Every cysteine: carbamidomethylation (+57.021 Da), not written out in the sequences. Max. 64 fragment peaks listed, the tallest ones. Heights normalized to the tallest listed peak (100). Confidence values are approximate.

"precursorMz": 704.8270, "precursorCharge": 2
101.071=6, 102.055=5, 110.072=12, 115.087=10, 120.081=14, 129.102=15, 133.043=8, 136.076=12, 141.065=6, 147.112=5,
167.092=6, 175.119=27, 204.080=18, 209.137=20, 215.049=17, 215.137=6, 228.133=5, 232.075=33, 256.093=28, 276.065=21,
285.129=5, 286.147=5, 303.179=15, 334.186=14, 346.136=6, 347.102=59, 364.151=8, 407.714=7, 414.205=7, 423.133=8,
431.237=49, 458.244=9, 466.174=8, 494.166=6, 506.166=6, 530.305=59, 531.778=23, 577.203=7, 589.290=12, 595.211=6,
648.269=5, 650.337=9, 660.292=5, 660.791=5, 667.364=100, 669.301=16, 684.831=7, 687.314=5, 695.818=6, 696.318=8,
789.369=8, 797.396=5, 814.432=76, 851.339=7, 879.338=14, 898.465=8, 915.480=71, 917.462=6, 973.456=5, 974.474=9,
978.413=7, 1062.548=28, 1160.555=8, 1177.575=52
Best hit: ACDFTFHVQQR
How sure: secure, 99%
Could also be: none found
Modified residues: only the fixed ones; Molecular formula: C61H89N19O18S; Monoisotopic mass: 1407.6354 Da; Intensity explained: 77%; Cleavages seen: 10 of 10; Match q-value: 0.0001; Taxon: Toxoplasma gondii
Assignments: 101.071 -> Imm-Q, 110.072 -> Imm-H, 120.081 -> Imm-F, 133.043 -> Imm-C(cam), 175.119 -> y1, 204.080 -> a2, 228.133 -> internal VQ, 232.075 -> b2, 276.065 -> internal CD, 303.179 -> y2, 334.186 -> y5^2, 347.102 -> b3, 364.151 -> internal DFT, 423.133 -> internal CDF, 431.237 -> y3, 458.244 -> y7^2, 466.174 -> a4, 494.166 -> b4, 530.305 -> y4, 531.778 -> y8^2, 577.203 -> b5-H2O, 589.290 -> y9^2, 650.337 -> y5-NH3, 660.791 -> y10-NH3^2, 667.364 -> y5, 669.301 -> y10^2, 695.818 -> precursor-H2O^2, 696.318 -> precursor-NH3^2, 814.432 -> y6, 879.338 -> b7, 915.480 -> y7, 978.413 -> b8, 1062.548 -> y8, 1160.555 -> y9-NH3, 1177.575 -> y9

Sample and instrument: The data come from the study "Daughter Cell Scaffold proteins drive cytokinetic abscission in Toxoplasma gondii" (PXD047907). Sample organism: Toxoplasma gondii GT1. The study characterises Daughter Cell Scaffold proteins (DCS1, DCS2, PP2A-B2/DCS3) needed for cytokinetic abscission in Toxoplasma gondii tachyzoites. HA-tagged auxin-degradable strains and the parental Tir1 strain were used in anti-HA co-immunoprecipitations, with input and bound fractions analysed by mass spectrometry to find interacting partners. Sample details: material: tachyzoites. Peptides were produced with trypsin as the protease. The spectra were recorded on Q Exactive.